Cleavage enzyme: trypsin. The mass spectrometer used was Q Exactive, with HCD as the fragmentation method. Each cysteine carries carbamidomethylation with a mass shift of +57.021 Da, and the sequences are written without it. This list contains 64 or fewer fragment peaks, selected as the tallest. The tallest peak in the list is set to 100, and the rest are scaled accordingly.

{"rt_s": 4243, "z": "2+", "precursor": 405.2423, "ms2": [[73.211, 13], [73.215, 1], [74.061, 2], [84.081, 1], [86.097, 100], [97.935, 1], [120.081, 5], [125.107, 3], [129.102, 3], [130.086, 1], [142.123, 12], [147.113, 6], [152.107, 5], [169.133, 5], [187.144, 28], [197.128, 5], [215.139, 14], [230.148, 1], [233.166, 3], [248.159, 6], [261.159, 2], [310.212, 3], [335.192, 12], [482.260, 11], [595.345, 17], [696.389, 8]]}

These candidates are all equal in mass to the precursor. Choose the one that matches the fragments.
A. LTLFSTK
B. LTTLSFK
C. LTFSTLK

Answer: A

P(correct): 99%
Ion assignments: y1 147.113; y2 248.159; y3 335.192; y4 482.260; y5 595.345; y6 696.389; b2 215.139; y1-H2O 129.102; y1-NH3 130.086; y2-H2O 230.148; b2-H2O 197.128; b3-H2O 310.212; a2 187.144; internal-LF-CO 233.166; internal-LF 261.159; immonium T 74.061; immonium K-NH3 84.081; immonium L/I 86.097; immonium F 120.081